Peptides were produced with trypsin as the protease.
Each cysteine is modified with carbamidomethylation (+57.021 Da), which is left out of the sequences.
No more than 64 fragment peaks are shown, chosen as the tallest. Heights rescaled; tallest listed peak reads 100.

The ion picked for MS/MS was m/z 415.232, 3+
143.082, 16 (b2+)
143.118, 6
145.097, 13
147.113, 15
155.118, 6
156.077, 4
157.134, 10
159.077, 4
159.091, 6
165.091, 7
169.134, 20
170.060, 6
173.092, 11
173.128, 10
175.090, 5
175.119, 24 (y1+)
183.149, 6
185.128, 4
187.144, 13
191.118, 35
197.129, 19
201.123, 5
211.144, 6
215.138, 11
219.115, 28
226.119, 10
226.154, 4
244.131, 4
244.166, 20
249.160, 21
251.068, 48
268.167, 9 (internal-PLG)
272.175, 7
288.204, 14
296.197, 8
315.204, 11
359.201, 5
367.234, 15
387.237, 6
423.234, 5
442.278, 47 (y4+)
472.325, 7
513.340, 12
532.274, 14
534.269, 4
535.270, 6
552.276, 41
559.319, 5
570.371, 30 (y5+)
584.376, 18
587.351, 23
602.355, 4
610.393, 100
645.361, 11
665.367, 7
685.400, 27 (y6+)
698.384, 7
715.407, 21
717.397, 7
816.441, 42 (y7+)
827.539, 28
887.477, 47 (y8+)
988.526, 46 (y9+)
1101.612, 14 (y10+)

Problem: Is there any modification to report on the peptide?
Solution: The answer is no.

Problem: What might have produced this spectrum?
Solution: AALTAMDKPLGR
Estimated confidence: 0.99

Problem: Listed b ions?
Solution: b2.

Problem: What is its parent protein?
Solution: Thymidine phosphorylase (TYMP, P19971), residues 268 to 279.

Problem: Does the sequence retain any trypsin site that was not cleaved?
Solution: No site was missed.